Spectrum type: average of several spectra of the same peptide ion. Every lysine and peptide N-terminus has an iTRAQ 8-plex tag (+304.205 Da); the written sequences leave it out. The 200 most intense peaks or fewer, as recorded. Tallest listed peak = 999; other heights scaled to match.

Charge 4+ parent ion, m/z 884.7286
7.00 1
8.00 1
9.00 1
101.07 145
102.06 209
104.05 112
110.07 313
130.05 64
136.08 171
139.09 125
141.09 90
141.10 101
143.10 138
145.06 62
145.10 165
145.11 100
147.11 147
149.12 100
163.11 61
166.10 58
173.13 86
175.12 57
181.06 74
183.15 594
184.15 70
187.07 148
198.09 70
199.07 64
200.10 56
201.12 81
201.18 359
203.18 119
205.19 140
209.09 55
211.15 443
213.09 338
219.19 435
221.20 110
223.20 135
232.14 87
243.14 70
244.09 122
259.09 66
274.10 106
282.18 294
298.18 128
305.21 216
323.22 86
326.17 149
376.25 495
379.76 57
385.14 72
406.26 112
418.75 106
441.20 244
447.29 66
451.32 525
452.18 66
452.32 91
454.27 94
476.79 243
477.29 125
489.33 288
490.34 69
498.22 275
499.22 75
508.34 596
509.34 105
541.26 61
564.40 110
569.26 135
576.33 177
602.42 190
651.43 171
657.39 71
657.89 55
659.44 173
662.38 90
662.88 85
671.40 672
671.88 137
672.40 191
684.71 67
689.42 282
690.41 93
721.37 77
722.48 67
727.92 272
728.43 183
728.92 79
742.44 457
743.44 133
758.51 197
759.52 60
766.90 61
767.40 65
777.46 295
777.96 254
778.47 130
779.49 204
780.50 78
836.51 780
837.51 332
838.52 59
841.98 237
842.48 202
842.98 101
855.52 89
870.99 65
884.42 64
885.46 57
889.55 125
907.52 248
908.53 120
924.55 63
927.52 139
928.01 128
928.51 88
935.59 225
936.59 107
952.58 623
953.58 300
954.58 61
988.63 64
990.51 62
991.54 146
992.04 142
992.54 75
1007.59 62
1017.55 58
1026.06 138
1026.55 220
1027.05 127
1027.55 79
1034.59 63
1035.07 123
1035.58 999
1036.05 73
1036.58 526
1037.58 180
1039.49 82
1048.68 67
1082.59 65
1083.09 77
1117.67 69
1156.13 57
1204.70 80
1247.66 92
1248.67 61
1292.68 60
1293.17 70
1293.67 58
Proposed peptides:
- AIIGVMVESHLVEGNQSLESGEPLAYGK [high]
Monoisotopic mass: 3534.8853 Da
Intensity explained: 47%
Backbone bonds with an ion: 22 of 27
Species: Escherichia coli
Marked peaks: 451.32 y1, 508.34 y2, 671.40 y3, 742.44 y4, 855.52 y5, 952.58 y6, 476.79 y6(2+), 376.25 b1, 489.33 b2, 602.42 b3, 659.44 b4, 758.51 b5, 889.55 b6, 988.63 b7, 1117.67 b8, 1204.70 b9, 727.92 b11(2+), 777.46 b12(2+), 841.98 b13(2+), 927.52 b15(2+), 991.54 b16(2+), 1035.07 b17(2+), 1156.13 b19(2+), 1292.68 b22(2+), 490.34 y2-H2O, 662.38 b10-H2O(2+), 1026.06 b17-H2O(2+), 1026.55 b17-NH3(2+), 1082.59 b18-H2O(2+), 274.10 internal-ESG, 282.18 internal-PLA, 101.07 Q immonium, 102.06 E immonium, 104.05 M immonium, 110.07 H immonium, 136.08 Y immonium, 305.21 intact tag, 452.32 y1+i, 477.29 y6(2+)+i, 509.34 y2+i, 662.88 b10-H2O(2+)+i, 672.40 y3+i, 728.43 b11(2+)+i, 728.92 b11(2+)+2i, 743.44 y4+i, 759.52 b5+i, 777.96 b12(2+)+i, 778.47 b12(2+)+2i, 842.48 b13(2+)+i, 842.98 b13(2+)+2i, 928.01 b15(2+)+i, 928.51 b15(2+)+2i, 953.58 y6+i, 954.58 y6+2i, 992.04 b16(2+)+i, 992.54 b16(2+)+2i, 1027.05 b17-NH3(2+)+i, 1027.55 b17-NH3(2+)+2i, 1083.09 b18-H2O(2+)+i, 1293.17 b22(2+)+i, 1293.67 b22(2+)+2i

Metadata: Sample origin: Escherichia coli. The spectra were recorded with HCD fragmentation.